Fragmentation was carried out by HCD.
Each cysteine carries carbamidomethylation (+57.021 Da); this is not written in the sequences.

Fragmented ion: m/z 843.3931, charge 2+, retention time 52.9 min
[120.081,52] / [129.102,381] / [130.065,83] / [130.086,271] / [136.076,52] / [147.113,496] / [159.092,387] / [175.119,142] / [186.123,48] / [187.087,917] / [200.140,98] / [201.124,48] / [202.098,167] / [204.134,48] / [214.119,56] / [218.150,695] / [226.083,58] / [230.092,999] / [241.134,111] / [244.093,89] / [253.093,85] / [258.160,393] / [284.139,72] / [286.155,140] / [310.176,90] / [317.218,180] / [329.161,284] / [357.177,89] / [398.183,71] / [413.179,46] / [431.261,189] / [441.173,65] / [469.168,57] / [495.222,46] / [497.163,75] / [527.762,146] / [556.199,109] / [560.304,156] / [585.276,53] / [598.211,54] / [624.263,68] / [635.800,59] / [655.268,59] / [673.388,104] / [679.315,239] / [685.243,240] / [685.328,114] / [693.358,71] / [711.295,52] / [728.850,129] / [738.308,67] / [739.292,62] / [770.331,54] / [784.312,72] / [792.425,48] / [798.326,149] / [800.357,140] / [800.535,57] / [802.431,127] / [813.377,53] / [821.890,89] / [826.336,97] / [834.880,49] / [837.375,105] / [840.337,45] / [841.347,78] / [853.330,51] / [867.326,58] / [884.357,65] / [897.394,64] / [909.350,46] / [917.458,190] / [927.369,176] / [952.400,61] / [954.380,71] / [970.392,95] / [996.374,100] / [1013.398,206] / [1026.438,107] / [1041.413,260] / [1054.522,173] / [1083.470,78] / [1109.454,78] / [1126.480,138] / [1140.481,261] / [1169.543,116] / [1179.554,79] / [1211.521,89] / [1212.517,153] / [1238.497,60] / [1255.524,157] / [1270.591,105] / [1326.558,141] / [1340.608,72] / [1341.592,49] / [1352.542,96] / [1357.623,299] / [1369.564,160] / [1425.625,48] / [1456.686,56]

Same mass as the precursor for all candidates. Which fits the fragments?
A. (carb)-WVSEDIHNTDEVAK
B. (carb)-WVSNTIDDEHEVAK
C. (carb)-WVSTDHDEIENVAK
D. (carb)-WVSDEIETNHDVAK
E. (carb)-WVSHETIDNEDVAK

Best fit: C
Matches among the b and y ions: 13 for A, 13 for B, 25 for C, 13 for D and 13 for E.

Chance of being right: 99%
Fragment ions: 230.092 = b1 | 218.150 = y2 | 147.113 = y1 | 159.092 = imm W | 129.102 = y1-H2O | 1357.623 = y12 | 329.161 = b2 | 130.086 = y1-NH3 | 679.315 = y12^2+ | 1013.398 = b8 | 917.458 = y8 | 431.261 = y4 | 317.218 = y3 | 1054.522 = y9 | 202.098 = a1 | 1369.564 = b11 | 1255.524 = b10 | 560.304 = y5 | 527.762 = y9^2+ | 1126.480 = b9 | 728.850 = y13^2+ | 802.431 = y7 | 1169.543 = y10 | 1270.591 = y11 | 673.388 = y6 | 200.140 = y2-H2O | 1352.542 = b11-NH3 | 357.177 = int. IEN | 244.093 = int. EN | 253.093 = int. DH | 497.163 = int. DHDE | 1340.608 = y12-NH3 | 398.183 = b3-H2O | 441.173 = int. STDH | 884.357 = b7 | 635.800 = y11^2+ | 226.083 = int. EN-H2O | 469.168 = int. TDHD | 1456.686 = y13 | 214.119 = int. NV | 585.276 = y10^2+ | 834.880 = p-NH3^2+ | 201.124 = y2-NH3 | 186.123 = int. NV-CO | 495.222 = int. HDEI